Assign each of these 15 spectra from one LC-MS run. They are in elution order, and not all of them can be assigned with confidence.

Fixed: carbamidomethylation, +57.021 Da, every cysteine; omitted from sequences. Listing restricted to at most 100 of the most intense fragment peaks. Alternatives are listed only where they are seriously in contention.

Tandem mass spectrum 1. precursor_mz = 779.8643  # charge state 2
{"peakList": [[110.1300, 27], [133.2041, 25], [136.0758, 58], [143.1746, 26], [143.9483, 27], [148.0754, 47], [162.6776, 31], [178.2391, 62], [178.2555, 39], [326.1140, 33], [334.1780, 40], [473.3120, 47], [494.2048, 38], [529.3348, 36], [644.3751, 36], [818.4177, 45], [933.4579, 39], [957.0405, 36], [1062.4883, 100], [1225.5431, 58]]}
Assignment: IGYYEDCGQPTKK
Match probability: 90%
Competing matches: n/a
Precursor mass error: +0.5 ppm; Share of listed intensity explained: 46%; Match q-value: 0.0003; Source protein: lysozyme (ilys-5, Q19698); Protein positions: 52-64; Neutral mass: 1557.714 Da
Interpreted peaks: 1062.4883 (y9); 136.0758 (imm. Y); 1225.5431 (y10); 473.3120 (y4); 818.4177 (y7); 334.1780 (b3); 933.4579 (y8)

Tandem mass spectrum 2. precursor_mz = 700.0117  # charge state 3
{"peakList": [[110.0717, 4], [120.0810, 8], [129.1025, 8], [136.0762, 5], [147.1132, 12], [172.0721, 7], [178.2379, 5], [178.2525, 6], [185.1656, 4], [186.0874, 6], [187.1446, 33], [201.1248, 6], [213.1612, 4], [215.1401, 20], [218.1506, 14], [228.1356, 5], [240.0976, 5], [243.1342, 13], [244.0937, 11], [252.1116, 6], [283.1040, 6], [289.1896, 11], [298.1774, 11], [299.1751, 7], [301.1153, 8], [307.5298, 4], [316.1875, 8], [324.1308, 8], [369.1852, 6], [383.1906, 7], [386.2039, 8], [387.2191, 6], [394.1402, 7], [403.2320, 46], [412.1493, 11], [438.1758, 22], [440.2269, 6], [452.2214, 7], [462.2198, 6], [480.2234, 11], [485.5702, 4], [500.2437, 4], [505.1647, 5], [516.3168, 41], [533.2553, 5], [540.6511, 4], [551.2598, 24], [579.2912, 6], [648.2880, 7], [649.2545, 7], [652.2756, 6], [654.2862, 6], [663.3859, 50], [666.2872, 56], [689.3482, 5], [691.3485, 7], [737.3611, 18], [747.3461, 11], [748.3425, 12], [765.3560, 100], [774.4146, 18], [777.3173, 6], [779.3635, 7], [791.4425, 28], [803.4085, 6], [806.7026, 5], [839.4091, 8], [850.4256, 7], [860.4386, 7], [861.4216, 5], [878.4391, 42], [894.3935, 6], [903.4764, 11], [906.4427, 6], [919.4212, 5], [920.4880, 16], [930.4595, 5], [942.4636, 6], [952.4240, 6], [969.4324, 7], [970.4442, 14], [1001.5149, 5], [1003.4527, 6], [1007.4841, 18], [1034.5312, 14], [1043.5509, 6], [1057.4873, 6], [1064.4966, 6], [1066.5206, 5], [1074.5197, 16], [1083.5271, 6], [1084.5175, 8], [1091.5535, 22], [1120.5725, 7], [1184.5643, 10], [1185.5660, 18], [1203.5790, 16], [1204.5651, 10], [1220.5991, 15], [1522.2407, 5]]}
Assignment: unidentified
Neutral mass: 2097.013 Da

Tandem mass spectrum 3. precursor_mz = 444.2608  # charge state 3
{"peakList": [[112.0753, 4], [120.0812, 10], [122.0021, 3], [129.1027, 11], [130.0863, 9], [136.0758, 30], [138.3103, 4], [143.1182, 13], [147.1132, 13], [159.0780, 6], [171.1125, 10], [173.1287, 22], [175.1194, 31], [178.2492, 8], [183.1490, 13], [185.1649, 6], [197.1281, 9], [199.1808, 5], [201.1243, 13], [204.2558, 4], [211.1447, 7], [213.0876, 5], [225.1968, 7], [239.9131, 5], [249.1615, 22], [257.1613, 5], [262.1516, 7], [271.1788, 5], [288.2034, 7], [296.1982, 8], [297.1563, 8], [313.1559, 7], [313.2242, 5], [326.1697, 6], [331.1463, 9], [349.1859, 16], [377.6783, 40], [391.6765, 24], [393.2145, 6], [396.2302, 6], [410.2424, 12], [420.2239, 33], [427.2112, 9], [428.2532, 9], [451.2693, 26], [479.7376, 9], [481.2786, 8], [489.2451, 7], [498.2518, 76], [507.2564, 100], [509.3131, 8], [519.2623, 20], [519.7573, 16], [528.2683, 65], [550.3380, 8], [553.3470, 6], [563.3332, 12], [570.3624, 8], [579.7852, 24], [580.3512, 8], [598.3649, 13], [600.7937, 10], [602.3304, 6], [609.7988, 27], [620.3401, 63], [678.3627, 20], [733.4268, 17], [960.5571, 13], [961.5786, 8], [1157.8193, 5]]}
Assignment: VASLGGIILSASSR
Match probability: 99%
Competing matches: n/a
Precursor mass error: -0.8 ppm; Share of listed intensity explained: 34%; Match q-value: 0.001; Source protein: BIG2 domain-containing protein (npp-12, P91495); Protein positions: 1080-1093; Neutral mass: 1329.761 Da
Interpreted peaks: 507.2564 (y5); 620.3401 (y6); 420.2239 (y4); 175.1194 (y1); 733.4268 (y7); 349.1859 (y3); 598.3649 (b7); 143.1182 (a2); 960.5571 (y10); 410.2424 (b5-H2O); 171.1125 (b2); 428.2532 (b5); 580.3512 (b7-H2O); 570.3624 (a7); 489.2451 (y5-H2O); 262.1516 (y2); 602.3304 (y6-H2O)

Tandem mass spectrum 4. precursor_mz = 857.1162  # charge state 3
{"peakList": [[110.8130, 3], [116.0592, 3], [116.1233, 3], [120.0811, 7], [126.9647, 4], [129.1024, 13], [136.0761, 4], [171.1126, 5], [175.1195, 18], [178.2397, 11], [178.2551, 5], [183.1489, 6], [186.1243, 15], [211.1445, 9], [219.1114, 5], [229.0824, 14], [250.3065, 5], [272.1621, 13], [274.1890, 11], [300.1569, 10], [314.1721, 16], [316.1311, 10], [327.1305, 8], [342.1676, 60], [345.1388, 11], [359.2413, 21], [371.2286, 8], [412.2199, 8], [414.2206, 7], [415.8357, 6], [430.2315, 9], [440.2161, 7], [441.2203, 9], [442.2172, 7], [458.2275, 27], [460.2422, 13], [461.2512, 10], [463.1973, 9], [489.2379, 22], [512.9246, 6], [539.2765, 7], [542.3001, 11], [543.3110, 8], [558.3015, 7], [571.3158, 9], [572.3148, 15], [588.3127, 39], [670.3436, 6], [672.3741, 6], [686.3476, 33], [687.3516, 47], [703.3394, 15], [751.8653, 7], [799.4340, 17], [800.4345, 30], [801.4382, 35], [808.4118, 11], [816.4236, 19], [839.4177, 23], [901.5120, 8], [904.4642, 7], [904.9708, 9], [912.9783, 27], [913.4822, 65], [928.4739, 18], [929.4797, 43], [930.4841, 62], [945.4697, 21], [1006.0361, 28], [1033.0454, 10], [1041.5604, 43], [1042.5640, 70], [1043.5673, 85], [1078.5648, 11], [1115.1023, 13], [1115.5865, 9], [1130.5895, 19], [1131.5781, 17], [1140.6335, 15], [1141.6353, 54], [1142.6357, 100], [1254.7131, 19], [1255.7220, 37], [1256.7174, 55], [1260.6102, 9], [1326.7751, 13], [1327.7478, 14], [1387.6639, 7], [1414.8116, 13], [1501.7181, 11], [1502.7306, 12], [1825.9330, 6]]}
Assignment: [+42.0106]-ADLFAGKPLINQEGKELDGGDALR
Match probability: 99%
Competing matches: n/a
Precursor mass error: +3.3 ppm; Share of listed intensity explained: 20%; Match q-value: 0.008; Source protein: Thioredoxin domain-containing protein (C35B1.5, O45060); Protein positions: 2-25; Neutral mass: 2568.327 Da
Interpreted peaks: 342.1676 (b3); 588.3127 (y6); 912.9783 (y17++); 489.2379 (b4); 359.2413 (y3); 945.4697 (y9); 1130.5895 (y11); 816.4236 (y8); 175.1195 (y1); 314.1721 (a3); 703.3394 (y7); 229.0824 (b2); 1502.7306 (y14 iso1); 1501.7181 (y14); 904.9708 (y17-NH3++ iso1); 904.4642 (y17-NH3++); 120.0811 (imm. F)
Likely interfering peptide: LGESAIVIELPEGEVR (2+), giving 171.1126 (b2); 274.1890 (y2); 300.1569 (b3); 458.2275 (b5); 686.3476 (y6); 799.4340 (y7); 928.4739 (y8); 1041.5604 (y9); 1140.6335 (y10)

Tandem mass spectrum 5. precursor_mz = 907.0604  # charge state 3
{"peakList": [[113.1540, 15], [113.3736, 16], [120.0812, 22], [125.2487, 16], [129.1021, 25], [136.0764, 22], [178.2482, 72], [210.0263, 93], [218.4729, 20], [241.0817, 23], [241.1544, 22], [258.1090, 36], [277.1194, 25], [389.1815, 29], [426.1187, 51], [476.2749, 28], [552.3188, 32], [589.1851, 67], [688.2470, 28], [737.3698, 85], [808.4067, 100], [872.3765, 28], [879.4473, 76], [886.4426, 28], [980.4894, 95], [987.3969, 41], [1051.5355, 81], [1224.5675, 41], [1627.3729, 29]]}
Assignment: no reliable match
Neutral mass: 2718.159 Da

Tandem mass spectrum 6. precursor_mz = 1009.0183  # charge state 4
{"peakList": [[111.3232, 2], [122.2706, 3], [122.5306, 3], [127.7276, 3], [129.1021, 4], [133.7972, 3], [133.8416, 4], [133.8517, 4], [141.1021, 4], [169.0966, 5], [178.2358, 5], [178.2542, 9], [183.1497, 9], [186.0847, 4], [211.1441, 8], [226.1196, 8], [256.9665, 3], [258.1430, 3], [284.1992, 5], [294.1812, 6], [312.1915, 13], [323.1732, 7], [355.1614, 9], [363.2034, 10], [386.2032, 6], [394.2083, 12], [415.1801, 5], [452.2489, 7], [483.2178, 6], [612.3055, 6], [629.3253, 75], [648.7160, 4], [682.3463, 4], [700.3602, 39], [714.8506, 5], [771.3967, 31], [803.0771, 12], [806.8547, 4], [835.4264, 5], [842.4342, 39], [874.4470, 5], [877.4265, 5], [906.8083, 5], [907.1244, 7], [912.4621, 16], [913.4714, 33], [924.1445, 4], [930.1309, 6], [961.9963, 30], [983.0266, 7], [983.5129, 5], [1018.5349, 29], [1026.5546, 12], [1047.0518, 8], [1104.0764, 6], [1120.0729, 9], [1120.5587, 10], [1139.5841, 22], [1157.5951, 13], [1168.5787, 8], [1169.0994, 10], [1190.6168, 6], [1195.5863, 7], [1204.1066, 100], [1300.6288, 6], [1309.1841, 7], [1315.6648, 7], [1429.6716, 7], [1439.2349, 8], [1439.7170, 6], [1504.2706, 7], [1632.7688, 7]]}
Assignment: APPQPYQAYQQRPQGIVIGGQEPLTSAMLAAAAPQEQK
Match probability: 99%
Competing matches: n/a
Precursor mass error: -2.1 ppm; Share of listed intensity explained: 73%; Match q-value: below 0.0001; Neutral mass: 4032.044 Da
Interpreted peaks: 1204.1066 (b22++); 629.3253 (y5); 700.3602 (y6); 842.4342 (y8); 913.4714 (y9); 771.3967 (y7); 961.9963 (b17++); 1018.5349 (b18++); 1139.5841 (b21++); 912.4621 (b16++); 312.1915 (int. PLT); 1157.5951 (y11); 394.2083 (b4); 1026.5546 (y10); 355.1614 (int. QEP); 183.1497 (int. PL-CO); 226.1196 (int. PQ); 1047.0518 (b19++); 211.1441 (int. PL); 323.1732 (int. PPQ); 1309.1841 (b24++); 1315.6648 (y13); 1195.5863 (b22-NH3++); 1504.2706 (b28++); 386.2032 (y7++); 294.1812 (int. PLT-H2O); 1190.6168 (y24++); 483.2178 (int. PQEQ); 169.0966 (b2); 714.8506 (b12++); 141.1021 (a2); 129.1021 (y1-H2O); 682.3463 (y6-H2O); 186.0847 (int. QG); 258.1430 (y2-NH3)

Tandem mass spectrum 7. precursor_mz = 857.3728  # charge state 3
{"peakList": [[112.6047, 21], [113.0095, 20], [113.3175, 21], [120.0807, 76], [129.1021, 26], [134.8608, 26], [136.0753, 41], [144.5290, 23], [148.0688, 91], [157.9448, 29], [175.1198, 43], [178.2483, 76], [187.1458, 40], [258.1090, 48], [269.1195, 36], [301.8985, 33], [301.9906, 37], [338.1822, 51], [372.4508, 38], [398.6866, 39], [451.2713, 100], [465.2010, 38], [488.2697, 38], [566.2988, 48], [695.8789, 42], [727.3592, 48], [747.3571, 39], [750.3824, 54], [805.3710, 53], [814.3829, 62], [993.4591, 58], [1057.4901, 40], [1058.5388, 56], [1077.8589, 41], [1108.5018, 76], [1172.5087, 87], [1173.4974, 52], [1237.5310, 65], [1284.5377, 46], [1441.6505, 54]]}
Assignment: LTQEAFDIM[+15.9949]GFEDNETM[+15.9949]DLYR
Match probability: 90%
Competing matches: n/a
Precursor mass error: -0.9 ppm; Share of listed intensity explained: 45%; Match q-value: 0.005; Source protein: Myosin-3 (myo-3, P12844); Protein positions: 334-354; Neutral mass: 2569.097 Da
Interpreted peaks: 451.2713 (y3); 1172.5087 (y9); 120.0807 (imm. F); 1108.5018 (y9-CH4SO); 814.3829 (y6); 750.3824 (y6-CH4SO); 805.3710 (b7); 338.1822 (y2); 566.2988 (y4); 1284.5377 (y10-NH3); 175.1198 (y1); 136.0753 (imm. Y); 1057.4901 (y8); 187.1458 (a2); 398.6866 (y6-H2O++)

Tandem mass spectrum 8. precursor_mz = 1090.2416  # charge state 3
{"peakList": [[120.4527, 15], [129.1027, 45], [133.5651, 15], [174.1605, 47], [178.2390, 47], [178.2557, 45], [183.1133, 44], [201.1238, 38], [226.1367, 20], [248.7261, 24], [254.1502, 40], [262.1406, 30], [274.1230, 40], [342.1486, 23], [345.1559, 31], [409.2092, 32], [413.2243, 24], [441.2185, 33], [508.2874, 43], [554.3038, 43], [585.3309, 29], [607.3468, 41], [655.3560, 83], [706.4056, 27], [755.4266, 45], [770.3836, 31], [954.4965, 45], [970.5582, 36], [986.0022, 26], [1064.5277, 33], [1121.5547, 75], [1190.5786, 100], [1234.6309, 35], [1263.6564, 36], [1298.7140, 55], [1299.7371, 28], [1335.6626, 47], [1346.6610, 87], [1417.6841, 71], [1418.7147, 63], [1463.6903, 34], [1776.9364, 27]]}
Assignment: KEVVEAVTIVETPPM[+15.9949]VIAGVTGYVDTPQGPR
Match probability: 90%
Competing matches: n/a
Precursor mass error: -1.0 ppm; Share of listed intensity explained: 36%; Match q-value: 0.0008; Source protein: Large ribosomal subunit protein uL3 (rpl-3, P50880); Protein positions: 70-100; Neutral mass: 3267.703 Da
Interpreted peaks: 1190.5786 (y11); 1346.6610 (y13); 655.3560 (y6); 1417.6841 (y14); 1298.7140 (b12); 755.4266 (b7); 554.3038 (y5); 441.2185 (int. PPM[+15.9949]V); 770.3836 (y7); 585.3309 (b5); 986.0022 (y19++); 342.1486 (int. PPM[+15.9949])

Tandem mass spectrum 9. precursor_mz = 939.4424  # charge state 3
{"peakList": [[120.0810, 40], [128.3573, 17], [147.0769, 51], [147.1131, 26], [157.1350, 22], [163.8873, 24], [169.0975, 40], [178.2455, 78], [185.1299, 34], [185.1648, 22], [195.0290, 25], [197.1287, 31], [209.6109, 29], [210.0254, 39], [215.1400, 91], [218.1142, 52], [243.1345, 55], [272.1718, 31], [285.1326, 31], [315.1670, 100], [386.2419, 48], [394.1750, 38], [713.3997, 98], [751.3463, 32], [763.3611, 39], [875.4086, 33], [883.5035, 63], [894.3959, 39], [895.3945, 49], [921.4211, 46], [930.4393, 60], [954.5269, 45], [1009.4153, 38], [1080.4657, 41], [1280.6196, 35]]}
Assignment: no reliable match
Neutral mass: 2815.305 Da

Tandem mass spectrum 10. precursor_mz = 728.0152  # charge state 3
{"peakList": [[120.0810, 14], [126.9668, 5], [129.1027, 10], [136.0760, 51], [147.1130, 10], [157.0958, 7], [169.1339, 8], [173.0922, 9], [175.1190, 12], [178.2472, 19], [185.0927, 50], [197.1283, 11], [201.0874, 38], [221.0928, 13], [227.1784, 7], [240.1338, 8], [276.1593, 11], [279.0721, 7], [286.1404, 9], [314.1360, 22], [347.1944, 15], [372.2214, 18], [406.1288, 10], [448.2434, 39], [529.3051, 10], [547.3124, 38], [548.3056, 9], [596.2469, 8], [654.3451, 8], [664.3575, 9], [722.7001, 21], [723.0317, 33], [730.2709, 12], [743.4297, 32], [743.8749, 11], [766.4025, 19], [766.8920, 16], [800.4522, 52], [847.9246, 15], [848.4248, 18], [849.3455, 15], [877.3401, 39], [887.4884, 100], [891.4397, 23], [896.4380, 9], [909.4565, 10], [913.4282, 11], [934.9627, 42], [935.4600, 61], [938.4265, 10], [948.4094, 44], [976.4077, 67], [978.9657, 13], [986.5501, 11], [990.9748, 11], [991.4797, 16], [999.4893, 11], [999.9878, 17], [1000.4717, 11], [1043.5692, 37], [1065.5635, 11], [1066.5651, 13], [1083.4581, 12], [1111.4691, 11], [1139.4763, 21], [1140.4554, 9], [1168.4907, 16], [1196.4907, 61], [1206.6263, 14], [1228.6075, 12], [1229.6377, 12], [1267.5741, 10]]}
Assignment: no confident match
Neutral mass: 2181.024 Da

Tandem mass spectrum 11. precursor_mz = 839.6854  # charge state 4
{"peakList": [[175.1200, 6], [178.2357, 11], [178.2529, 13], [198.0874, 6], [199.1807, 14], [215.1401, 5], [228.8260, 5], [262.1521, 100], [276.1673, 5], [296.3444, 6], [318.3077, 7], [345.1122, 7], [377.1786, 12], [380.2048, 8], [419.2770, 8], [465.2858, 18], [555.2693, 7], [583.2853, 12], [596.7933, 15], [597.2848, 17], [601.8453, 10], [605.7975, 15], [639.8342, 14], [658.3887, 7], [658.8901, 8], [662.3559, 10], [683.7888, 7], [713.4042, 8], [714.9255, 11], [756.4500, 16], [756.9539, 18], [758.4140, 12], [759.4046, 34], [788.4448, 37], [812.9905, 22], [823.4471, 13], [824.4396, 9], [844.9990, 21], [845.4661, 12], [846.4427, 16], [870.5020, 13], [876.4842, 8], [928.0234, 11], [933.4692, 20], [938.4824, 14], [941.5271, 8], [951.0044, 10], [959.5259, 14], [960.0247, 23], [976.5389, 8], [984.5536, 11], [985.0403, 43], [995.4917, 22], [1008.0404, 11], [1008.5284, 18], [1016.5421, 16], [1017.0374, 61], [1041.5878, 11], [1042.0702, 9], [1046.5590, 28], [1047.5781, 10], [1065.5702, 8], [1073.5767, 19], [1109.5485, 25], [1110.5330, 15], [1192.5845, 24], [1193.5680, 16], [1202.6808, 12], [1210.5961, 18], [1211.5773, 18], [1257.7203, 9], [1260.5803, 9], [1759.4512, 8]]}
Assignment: no confident match
Neutral mass: 3354.712 Da

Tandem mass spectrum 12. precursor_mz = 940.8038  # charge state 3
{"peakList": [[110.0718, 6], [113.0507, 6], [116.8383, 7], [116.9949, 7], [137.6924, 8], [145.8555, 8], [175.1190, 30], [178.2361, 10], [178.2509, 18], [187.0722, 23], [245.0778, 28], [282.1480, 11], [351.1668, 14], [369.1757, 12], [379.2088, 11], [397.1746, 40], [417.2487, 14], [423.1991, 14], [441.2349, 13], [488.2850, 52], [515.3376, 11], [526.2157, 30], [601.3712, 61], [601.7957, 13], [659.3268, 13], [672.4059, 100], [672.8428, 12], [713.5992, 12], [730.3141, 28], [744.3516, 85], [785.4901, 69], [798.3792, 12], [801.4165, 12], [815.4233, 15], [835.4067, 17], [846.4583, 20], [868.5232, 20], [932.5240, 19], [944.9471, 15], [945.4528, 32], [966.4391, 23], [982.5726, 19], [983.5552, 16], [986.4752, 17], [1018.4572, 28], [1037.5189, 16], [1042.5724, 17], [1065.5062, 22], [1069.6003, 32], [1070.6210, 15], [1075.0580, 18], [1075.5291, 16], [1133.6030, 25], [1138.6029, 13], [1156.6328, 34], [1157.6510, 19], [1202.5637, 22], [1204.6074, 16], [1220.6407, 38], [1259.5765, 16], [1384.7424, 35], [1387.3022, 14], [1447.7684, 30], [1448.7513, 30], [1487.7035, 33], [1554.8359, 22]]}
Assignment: [-17.0265]-QVADEFGVHVHGIDLSSNM[+15.9949]LAIALER
Match probability: 99%
Competing matches: n/a
Precursor mass error: -0.6 ppm; Share of listed intensity explained: 71%; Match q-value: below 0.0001; Source protein: Phosphoethanolamine N-methyltransferase 2 (pmt-2, Q22993); Protein positions: 241-266; Neutral mass: 2819.390 Da
Interpreted peaks: 672.4059 (y6); 744.3516 (b14++); 785.4901 (y7); 601.3712 (y5); 488.2850 (y4); 397.1746 (b4); 1220.6407 (y11); 1384.7424 (y13-CH4SO); 1156.6328 (y11-CH4SO); 1487.7035 (b14); 1069.6003 (y10-CH4SO); 945.4528 (b18++ iso1); 526.2157 (b5); 1448.7513 (y13); 175.1190 (y1); 730.3141 (b7); 1018.4572 (b19++); 245.0778 (int. DE); 1133.6030 (y10); 187.0722 (int. AD); 966.4391 (b9); 1202.5637 (b11); 1065.5062 (b10); 868.5232 (y8-CH4SO); 932.5240 (y8); 982.5726 (y9-CH4SO); 835.4067 (b16-H2O++); 1259.5765 (b12); 944.9471 (b18++); 423.1991 (int. HGID); 417.2487 (y3); 369.1757 (a4); 801.4165 (y15-NH3++); 282.1480 (b3); 110.0718 (imm. H)

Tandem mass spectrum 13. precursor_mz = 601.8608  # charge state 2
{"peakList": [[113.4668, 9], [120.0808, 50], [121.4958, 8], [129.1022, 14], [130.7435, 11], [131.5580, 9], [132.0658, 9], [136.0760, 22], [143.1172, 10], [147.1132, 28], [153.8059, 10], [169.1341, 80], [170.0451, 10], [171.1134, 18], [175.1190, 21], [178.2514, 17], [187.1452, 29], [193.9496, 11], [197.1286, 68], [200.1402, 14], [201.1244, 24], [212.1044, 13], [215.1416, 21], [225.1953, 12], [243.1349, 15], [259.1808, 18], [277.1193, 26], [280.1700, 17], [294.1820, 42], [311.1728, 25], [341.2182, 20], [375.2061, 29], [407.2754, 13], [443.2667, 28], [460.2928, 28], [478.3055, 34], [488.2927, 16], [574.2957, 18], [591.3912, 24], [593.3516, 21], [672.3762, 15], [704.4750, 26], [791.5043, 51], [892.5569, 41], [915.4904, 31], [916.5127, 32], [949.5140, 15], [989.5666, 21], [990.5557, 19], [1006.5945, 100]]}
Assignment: no confident match
Neutral mass: 1201.707 Da

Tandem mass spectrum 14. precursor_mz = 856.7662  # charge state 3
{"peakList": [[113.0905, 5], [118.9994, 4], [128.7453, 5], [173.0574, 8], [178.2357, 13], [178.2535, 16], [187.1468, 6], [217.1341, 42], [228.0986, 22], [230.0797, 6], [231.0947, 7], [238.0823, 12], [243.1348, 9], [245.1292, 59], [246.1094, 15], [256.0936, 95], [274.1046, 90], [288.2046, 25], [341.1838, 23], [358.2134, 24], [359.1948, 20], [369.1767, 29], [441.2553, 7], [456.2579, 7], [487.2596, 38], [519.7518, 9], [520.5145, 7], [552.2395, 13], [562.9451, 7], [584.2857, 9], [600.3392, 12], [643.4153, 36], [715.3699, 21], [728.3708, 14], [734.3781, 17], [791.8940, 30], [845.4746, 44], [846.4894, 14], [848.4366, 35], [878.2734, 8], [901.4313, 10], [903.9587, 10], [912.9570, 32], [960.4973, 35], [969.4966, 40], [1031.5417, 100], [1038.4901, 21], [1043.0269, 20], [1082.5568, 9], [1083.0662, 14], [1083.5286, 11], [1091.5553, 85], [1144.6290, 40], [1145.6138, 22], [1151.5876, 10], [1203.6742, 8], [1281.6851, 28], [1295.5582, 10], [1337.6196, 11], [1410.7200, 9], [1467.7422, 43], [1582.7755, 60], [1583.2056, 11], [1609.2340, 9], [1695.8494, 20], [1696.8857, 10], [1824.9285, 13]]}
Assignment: none found
Neutral mass: 2567.277 Da

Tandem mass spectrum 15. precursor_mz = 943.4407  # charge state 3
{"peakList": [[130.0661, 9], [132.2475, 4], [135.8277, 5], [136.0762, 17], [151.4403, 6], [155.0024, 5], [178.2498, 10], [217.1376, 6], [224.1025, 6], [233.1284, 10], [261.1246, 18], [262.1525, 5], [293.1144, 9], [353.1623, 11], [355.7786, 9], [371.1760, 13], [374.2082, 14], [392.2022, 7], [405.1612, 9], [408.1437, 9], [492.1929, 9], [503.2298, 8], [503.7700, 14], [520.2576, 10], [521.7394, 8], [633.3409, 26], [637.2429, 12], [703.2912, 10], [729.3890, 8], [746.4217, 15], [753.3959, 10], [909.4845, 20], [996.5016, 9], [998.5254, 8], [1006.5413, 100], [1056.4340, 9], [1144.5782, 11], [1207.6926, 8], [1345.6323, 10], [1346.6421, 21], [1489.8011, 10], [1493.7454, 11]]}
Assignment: YEDSAAPNPFCSPWSIPYILQNMK
Match probability: 90%
Competing matches: n/a
Precursor mass error: +0.6 ppm; Share of listed intensity explained: 61%; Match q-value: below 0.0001; Neutral mass: 2827.300 Da
Interpreted peaks: 1006.5413 (y8); 633.3409 (y5); 909.4845 (y7); 261.1246 (y2-NH3); 136.0762 (imm. Y); 746.4217 (y6); 374.2082 (int. IPY); 503.7700 (y8++); 637.2429 (b6); 520.2576 (y4); 1489.8011 (y12); 703.2912 (int. PNPFCS); 405.1612 (int. PFC); 408.1437 (b3); 492.1929 (int. PFCS); 293.1144 (b2); 729.3890 (y6-NH3); 503.2298 (y4-NH3); 392.2022 (y3)

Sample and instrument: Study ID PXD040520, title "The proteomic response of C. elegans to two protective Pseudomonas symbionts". Species: Caenorhabditis elegans. Experimental condition: material: whole body; genotype: wild type; treatment: Escherichia coli OP50 (control); time: 12 h post L4 (young adult); medium: peptone-free medium plates. Enzymatic digestion was performed using trypsin. Fragmentation by HCD; spectra measured on Orbitrap Fusion Lumos.